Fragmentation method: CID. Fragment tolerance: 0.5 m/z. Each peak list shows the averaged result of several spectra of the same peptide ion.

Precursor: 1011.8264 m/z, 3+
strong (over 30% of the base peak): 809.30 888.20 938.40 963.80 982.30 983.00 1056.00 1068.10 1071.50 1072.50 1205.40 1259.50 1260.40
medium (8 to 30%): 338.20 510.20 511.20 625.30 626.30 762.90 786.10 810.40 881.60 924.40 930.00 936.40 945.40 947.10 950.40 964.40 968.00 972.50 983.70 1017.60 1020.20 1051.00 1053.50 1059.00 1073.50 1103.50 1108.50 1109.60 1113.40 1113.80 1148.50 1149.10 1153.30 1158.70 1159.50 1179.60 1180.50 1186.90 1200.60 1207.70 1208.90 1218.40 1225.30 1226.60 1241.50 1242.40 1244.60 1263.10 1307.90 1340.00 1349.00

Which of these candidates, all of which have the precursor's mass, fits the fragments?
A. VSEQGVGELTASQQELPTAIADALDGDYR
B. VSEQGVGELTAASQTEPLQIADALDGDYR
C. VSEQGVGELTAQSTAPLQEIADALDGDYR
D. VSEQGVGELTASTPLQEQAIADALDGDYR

VSEQGVGELTASTPLQEQAIADALDGDYR, listed as D. Matched b and y ions per candidate: 15 for A, 11 for B, 11 for C and 17 for D.

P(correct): 0.99
Peak labels:
| m/z | ion |
|---|---|
| 982.30 | y18 2+ |
| 963.80 | b19 2+ |
| 888.20 | y16 2+ |
| 1071.50 | b11 |
| 938.40 | y17 2+ |
| 1072.50 | b11 isotope |
| 1056.00 | b21 2+ |
| 809.30 | y7 |
| 1259.50 | b13 |
| 1205.40 | b24 2+ |
| 1068.10 | y20 2+ |
| 1158.70 | b12 |
| 1017.60 | y19 2+ |
| 1108.50 | y10 |
| 924.40 | y8 |
| 1159.50 | b12 isotope |
| 625.30 | y5 |
| 1263.10 | b25 2+ |
| 510.20 | y4 |
| 338.20 | y2 |
| 1109.60 | y10 isotope |
| 1020.20 | b20 2+ |
| 1053.50 | b11-H2O |
| 810.40 | y7 isotope |
| 1241.50 | b13-H2O |
| 1349.00 | b27 2+ |
| 626.30 | y5 isotope |
| 1179.60 | y11 |
| 1148.50 | b23 2+ |
| 1180.50 | y11 isotope |
| 1113.40 | b22 2+ |